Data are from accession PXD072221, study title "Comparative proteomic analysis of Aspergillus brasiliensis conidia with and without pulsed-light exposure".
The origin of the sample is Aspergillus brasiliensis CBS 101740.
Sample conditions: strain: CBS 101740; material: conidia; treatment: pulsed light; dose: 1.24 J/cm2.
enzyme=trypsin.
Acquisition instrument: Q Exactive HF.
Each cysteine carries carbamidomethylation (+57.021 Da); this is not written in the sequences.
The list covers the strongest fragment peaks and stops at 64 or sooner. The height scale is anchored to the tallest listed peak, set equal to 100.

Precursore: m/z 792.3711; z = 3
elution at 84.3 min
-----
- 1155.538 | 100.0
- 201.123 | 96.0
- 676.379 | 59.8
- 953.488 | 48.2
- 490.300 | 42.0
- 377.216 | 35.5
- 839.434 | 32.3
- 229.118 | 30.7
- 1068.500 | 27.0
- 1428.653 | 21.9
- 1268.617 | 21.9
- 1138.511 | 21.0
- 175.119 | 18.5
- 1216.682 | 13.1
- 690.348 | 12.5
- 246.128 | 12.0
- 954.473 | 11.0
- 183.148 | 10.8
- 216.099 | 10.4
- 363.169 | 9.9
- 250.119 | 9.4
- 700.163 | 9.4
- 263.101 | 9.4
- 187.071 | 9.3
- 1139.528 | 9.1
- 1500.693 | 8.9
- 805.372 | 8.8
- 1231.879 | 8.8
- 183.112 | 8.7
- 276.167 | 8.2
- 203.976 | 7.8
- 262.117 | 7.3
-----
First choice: DIFTNVDAACISDNYWLTTR
P(correct): 99%
PTMs: only the fixed ones
Elemental formula: C104H155N27O35S
Theoretical neutral mass: 2374.0900 Da
Mass error: +0.6 ppm
Matched intensity: 83%
Bond coverage: 14 of 19
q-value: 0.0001
Protein: Peptidase M20 dimerisation domain-containing protein (ASPBRDRAFT_164186, A0A1L9U3D3)
Location: 143-162
Protein's organism: Aspergillus brasiliensis
Residues whose order the peaks leave open: D1-I2, F3-V6
Assigned peaks: 1155.538 -> y9, 201.123 -> a2, 676.379 -> y5, 953.488 -> y7, 490.300 -> y4, 377.216 -> y3, 839.434 -> y6, 229.118 -> b2, 1068.500 -> y8, 1428.653 -> y11, 1268.617 -> y10, 1138.511 -> y9-NH3, 175.119 -> y1, 690.348 -> b6, 216.099 -> int. TN, 363.169 -> int. FTN, 187.071 -> int. DA, 805.372 -> b7, 276.167 -> y2